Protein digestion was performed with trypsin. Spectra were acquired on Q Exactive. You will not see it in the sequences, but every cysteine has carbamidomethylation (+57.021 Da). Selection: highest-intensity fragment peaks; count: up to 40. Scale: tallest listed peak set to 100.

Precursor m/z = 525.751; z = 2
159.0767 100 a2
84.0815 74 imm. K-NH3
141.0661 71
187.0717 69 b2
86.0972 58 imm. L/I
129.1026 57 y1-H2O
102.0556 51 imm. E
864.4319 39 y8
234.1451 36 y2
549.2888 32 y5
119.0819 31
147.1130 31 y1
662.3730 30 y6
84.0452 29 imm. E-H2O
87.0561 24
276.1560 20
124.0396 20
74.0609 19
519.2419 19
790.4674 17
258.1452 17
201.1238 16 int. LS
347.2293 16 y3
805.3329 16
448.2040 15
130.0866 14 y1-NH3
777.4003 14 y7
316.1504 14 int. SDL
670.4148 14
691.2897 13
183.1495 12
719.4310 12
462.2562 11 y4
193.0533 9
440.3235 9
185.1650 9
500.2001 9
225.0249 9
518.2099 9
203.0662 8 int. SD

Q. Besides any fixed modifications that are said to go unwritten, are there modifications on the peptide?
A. The answer is no.

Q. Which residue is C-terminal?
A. That is lysine (K).

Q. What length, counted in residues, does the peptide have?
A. 10 residues.

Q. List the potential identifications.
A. GESDLSDISK
Match confidence: very strong, 99%

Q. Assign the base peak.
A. It is a2 at m/z 159.0767: the first 2 residues (GE), charge 1+, minus CO.

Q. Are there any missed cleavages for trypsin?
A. There are none.

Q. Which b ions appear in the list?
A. b2.